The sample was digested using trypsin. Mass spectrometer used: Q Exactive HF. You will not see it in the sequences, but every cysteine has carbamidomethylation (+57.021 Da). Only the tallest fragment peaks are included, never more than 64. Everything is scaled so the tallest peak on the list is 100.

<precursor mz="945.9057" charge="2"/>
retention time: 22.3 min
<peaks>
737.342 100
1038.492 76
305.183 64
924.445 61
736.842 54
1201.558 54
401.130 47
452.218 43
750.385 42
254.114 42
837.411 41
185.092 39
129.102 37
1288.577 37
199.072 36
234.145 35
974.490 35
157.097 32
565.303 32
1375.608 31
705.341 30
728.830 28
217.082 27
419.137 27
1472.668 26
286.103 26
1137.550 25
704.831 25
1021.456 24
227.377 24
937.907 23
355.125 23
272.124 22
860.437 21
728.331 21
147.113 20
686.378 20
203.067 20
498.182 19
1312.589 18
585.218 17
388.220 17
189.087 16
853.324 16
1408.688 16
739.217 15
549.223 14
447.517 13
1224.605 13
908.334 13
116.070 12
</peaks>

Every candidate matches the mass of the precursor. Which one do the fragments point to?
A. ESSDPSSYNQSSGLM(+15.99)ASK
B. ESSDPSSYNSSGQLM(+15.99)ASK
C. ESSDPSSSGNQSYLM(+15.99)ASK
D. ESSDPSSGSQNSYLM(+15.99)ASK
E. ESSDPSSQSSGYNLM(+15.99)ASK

B, peptide ESSDPSSYNSSGQLM(+15.99)ASK. Match counts for b and y ions: 15 for A, 17 for B, 12 for C, 12 for D and 12 for E.

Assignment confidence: almost certain
Identified fragments:
- y1, 147.11
- y2, 234.15
- y3, 305.18
- y4, 452.22
- y5, 565.30
- y7, 750.39
- y8, 837.41
- y9, 924.45
- y10, 1038.49
- y11, 1201.56
- y12, 1288.58
- y13, 1375.61
- y14, 1472.67
- y14++, 736.84
- b2, 217.08
- b4, 419.14
- b8, 853.32
- y1-H2O, 129.10
- y4-CH4SO, 388.22
- y10-CH4SO, 974.49
- y10-NH3, 1021.46
- y11-CH4SO, 1137.55
- y14-NH3++, 728.33
- b2-H2O, 199.07
- b3-H2O, 286.10
- b4-H2O, 401.13
- b5-H2O, 498.18
- b6-H2O, 585.22
- a2, 189.09
- internal PS-CO, 157.10
- internal PS, 185.09
- internal SD, 203.07
- internal PSS-H2O, 254.11
- internal PSS, 272.12
- y14-NH3++ iso1, 728.83